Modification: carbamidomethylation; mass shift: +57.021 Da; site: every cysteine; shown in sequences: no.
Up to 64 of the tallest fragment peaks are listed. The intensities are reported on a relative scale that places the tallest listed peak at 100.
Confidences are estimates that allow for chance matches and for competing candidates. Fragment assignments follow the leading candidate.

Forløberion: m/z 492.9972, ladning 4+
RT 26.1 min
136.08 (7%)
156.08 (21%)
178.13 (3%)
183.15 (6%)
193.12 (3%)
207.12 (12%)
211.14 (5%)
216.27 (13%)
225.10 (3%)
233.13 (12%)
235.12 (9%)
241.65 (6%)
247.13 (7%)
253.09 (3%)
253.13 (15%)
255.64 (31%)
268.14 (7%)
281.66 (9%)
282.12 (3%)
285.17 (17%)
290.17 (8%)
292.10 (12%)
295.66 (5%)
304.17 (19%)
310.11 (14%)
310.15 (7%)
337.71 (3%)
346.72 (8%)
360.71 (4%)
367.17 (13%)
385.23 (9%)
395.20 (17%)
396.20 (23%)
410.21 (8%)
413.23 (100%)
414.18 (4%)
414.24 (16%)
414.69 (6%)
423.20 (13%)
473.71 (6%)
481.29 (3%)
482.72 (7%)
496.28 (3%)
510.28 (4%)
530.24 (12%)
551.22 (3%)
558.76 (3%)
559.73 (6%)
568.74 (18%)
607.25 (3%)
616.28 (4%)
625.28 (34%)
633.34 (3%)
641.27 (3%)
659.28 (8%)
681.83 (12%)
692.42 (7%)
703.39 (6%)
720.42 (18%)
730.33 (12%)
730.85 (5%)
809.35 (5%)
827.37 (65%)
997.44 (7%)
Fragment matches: y_1 (156.08) | y_2 (253.13) | y_3 (310.15) | y_4 (367.17) | y_5 (530.24) | y_6 (659.28) | y_8 (827.37) | y_9++ (482.72) | y_11++ (568.74) | y_12++ (625.28) | y_13++ (681.83) | b_2 (285.17) | b_3 (413.23) | b_3++ (207.12) | b_4 (510.28) | b_4++ (255.64) | b_5++ (304.17) | b_6 (720.42) | b_6++ (360.71) | y_2-H2O (235.12) | y_6-H2O (641.27) | y_8-H2O (809.35) | y_9-H2O++ (473.71) | y_11-H2O++ (559.73) | y_12-H2O++ (616.28) | b_2-NH3 (268.14) | b_3-NH3 (396.20) | b_4-NH3++ (247.13) | b_5-NH3++ (295.66) | b_6-NH3 (703.39) | a_3 (385.23) | a_6 (692.42) | internal-PL-CO (183.15) | internal-PL (211.14) | internal-DH-CO (225.10) | internal-DH (253.09) | internal-GDH (310.11) | internal-LGDH (423.20) | internal-PLLGD (496.28) | internal-PLLGDH (633.34) | imm. Y (136.08)
Best candidate: QRQPPLLGDHPAEYGGPH
Conf.: 0.98
Modifications: none
Calculated mass: 1967.9602 Da
Mass error: -0.3 ppm
Share of listed intensity explained: 77%
Bond coverage: 14 of 17
Protein: Heterogeneous nuclear ribonucleoprotein L (HNRNPL, P14866)
Residues: 304-321
Neutral mass: 1967.960 Da
Specificity: one end was not made by the enzyme

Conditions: The sample was prepared from Homo sapiens. enzyme=trypsin.